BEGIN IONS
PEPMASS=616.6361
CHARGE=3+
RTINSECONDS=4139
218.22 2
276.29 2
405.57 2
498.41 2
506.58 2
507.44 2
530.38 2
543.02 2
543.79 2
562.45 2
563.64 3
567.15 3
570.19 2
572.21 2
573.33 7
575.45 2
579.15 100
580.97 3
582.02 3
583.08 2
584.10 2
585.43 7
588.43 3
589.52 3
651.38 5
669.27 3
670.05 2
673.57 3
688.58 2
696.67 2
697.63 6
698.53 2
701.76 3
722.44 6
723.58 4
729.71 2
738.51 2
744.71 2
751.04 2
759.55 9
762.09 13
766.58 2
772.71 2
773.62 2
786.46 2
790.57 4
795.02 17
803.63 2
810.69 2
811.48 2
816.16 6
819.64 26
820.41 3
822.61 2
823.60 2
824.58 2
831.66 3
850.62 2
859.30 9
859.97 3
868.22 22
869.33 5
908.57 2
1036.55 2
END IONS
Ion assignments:
y6	651.38
y7	722.44
y12++	669.27
y14++	762.09
y15++	819.64
y16++	868.22
y16+++	579.15
b15++	816.16
y16-H2O++ or y16-NH3++	859.30
Putative peptide: IPDGKPENQFAFNGDAK (prob. 99%)
Modified residues: none
Formula: C82H122N22O27
Matched intensity: 54%
Cleavages seen: 7 of 16
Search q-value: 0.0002
Observed mass: 1846.886 Da

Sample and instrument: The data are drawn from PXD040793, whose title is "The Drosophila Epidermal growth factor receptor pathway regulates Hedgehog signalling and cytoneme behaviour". Source species: Drosophila melanogaster. Conditions of this sample: material: whole larvae; genotype: act-Gal4, Gal80ts > UAS-Ihog-RFP; treatment: RFP-Trap pull-down of Ihog-RFP; time: 18 h transgene expression; extract: RFP-Trap immunoprecipitate. Peptides were generated by digestion with trypsin. Peptides were fragmented with CID and the spectra were recorded on LTQ Orbitrap Velos. Expect fragment mass errors of up to 0.5 m/z.